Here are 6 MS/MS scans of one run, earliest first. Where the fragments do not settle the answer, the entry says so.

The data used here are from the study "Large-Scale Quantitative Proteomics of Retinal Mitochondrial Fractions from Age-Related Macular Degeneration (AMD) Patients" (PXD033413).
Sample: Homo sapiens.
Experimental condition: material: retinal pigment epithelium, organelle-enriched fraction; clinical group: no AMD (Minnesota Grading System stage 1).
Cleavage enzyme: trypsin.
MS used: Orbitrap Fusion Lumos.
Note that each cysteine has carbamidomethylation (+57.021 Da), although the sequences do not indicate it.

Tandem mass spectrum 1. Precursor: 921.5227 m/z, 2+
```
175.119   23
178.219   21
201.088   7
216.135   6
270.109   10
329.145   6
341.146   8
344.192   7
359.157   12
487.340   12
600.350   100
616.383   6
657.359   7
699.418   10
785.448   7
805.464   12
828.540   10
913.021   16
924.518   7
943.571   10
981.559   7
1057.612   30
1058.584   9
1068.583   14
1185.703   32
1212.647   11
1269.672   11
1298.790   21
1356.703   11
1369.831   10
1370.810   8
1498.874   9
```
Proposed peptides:
#1 NAKKGTGIAAQTAGIAAAAR picked at isotope +1, outside chance
Matched peaks:
| m/z | ion |
|---|---|
| 600.350 | b6 |
| 175.119 | y1 |
| 1269.672 | b14 |
| 1212.647 | b13 |
| 657.359 | b7 |

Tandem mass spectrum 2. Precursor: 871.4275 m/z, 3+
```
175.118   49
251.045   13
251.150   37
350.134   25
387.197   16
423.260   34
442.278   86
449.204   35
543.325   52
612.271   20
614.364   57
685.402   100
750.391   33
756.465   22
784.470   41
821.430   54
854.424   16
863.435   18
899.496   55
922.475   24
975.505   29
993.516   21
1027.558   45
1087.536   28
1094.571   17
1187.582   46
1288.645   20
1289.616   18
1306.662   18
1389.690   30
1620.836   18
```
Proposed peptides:
#1 LHTAANAAATATETTCQDVAATPVAR, secure
PTMs: only the fixed ones; Chemical formula: C107H178N34O40S; Precursor error: -2.0 ppm
Matched peaks:
| m/z | ion |
|---|---|
| 685.402 | y7 |
| 442.278 | y4 |
| 614.364 | y6 |
| 899.496 | y9 |
| 821.430 | b9 |
| 543.325 | y5 |
| 175.118 | y1 |
| 1187.582 | y11 |
| 1027.558 | y10 |
| 784.470 | y8 |
| 251.150 | b2 |
| 750.391 | b8 |
| 1389.690 | y13 |
| 975.505 | b11-H2O |
| 922.475 | b10 |
| 993.516 | b11 |
| 1288.645 | y12 |
| 1094.571 | b12 |

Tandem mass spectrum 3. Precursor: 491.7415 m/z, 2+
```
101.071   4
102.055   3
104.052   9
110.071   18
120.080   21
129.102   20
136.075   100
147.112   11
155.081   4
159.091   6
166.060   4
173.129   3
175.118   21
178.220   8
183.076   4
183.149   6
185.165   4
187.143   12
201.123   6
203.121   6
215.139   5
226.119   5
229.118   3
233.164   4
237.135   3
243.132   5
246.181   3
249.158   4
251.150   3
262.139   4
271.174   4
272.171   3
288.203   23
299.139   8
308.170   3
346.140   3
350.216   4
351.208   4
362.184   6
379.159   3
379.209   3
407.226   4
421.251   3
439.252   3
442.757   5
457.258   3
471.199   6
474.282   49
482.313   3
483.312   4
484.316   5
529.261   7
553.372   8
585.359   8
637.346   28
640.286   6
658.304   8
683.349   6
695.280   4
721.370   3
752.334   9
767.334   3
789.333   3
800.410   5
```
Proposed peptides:
#1 (-18.01)-EAYYWLR, favoured
Matched peaks:
| m/z | ion |
|---|---|
| 136.075 | imm(Y) |
| 474.282 | y3 |
| 637.346 | y4 |
| 288.203 | y2 |
| 175.118 | y1 |
| 159.091 | imm(W) |
| 800.410 | y5 |
| 155.081 | a2 |
| 183.076 | b2 |
| 271.174 | y2-NH3 |
| 695.280 | b5 |
| 102.055 | imm(E) |
| 346.140 | b3 |
| 457.258 | y3-NH3 |

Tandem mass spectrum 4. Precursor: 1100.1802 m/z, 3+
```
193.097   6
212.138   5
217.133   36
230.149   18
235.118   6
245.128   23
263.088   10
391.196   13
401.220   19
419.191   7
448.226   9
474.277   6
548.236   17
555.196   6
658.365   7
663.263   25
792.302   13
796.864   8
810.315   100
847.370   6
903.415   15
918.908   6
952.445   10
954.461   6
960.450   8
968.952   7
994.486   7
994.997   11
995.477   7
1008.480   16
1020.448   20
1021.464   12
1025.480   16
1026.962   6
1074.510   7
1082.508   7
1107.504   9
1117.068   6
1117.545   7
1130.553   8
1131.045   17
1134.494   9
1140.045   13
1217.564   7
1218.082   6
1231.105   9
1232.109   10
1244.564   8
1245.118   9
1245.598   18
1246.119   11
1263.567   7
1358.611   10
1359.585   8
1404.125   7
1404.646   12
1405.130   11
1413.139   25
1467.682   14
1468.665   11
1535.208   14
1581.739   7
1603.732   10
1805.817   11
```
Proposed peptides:
#1 TKPFPWGD(-18.01)GNHTLFHNPHVNPLPTGYEDE, outside chance
Matched peaks:
| m/z | ion |
|---|---|
| 810.315 | y7 |
| 217.133 | int PF-CO |
| 663.263 | int PTGYED |
| 1413.139 | y25++ |
| 245.128 | int PF |
| 1020.448 | y9 |
| 230.149 | b2 |
| 548.236 | int PTGYE |
| 1131.045 | b20-H2O++ |
| 1467.682 | y13 |
| 1535.208 | y27++ |
| 792.302 | y7-H2O |
| 1140.045 | b20++ |
| 1404.646 | y25-NH3++ |
| 263.088 | y2 |
| 1134.494 | y10 |
| 1245.118 | b22++ |
| 1581.739 | y14 |
| 1404.125 | y25-H2O++ |
| 419.191 | int PTGY |
| 1082.508 | b10 |
| 658.365 | int PHVNPL |
| 1074.510 | b19-NH3++ |
| 235.118 | int PH |
| 555.196 | y4 |
| 474.277 | b4 |
| 212.138 | b2-H2O |

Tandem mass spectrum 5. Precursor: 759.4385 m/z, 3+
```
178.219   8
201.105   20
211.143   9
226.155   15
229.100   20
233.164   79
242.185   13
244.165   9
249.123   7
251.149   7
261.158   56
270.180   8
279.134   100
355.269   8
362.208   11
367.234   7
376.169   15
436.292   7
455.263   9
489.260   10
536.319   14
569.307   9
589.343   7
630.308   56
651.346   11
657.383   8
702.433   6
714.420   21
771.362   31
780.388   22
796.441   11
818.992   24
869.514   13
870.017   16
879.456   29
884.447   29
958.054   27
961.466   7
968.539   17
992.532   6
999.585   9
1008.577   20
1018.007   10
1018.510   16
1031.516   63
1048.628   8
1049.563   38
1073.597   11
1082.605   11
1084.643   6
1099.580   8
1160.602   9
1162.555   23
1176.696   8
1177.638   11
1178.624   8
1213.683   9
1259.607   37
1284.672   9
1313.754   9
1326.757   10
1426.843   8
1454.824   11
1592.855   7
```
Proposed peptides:
#1 IFTPLLHQIELEKPKPIPY, secure
PTMs: none; Chemical formula: C111H174N24O27; Precursor error: -1.9 ppm
Matched peaks:
| m/z | ion |
|---|---|
| 279.134 | y2 |
| 233.164 | a2 |
| 261.158 | b2 |
| 958.054 | y16++ |
| 714.420 | y6 |
| 1008.577 | y17++ |
| 796.441 | y13++ |
| 1073.597 | y18-NH3++ |
| 1454.824 | y12 |
| 362.208 | b3 |
| 1326.757 | y11 |
| 1213.683 | y10 |
| 999.585 | b17++ |
| 589.343 | int PLLHQ |
| 436.292 | int PKPI |
| 1084.643 | y9 |
| 702.433 | int PLLHQI |

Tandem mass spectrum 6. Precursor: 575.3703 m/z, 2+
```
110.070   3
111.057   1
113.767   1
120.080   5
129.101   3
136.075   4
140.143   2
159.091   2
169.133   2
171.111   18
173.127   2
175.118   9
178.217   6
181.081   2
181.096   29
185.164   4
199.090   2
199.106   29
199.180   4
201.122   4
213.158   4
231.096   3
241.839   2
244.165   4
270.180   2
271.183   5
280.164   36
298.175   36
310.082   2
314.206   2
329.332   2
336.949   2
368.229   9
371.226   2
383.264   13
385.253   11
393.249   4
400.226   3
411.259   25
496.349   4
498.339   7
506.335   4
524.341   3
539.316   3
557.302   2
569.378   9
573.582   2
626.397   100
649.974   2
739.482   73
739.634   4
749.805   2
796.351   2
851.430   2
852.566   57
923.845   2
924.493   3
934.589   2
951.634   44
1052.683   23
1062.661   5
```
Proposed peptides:
#1 PTVLLGALPLR, secure
PTMs: none; Chemical formula: C54H96N14O13; Precursor error: -1.8 ppm
Matched peaks:
| m/z | ion |
|---|---|
| 626.397 | y6 |
| 739.482 | y7 |
| 852.566 | y8 |
| 951.634 | y9 |
| 298.175 | b3 |
| 280.164 | b3-H2O |
| 199.106 | b2 |
| 181.096 | b2-H2O |
| 411.259 | b4 |
| 1052.683 | y10 |
| 171.111 | a2 |
| 383.264 | a4 |
| 385.253 | y3 |
| 569.378 | y5 |
| 175.118 | y1 |
| 368.229 | y3-NH3 |
| 498.339 | y4 |
| 201.122 | int TV |
| 213.158 | int VL |
| 506.335 | b5-H2O |
| 496.349 | a5 |
| 185.164 | int VL-CO |
| 393.249 | b4-H2O |
| 524.341 | b5 |
| 173.127 | int TV-CO |
| 314.206 | int TVL |
| 270.180 | a3 |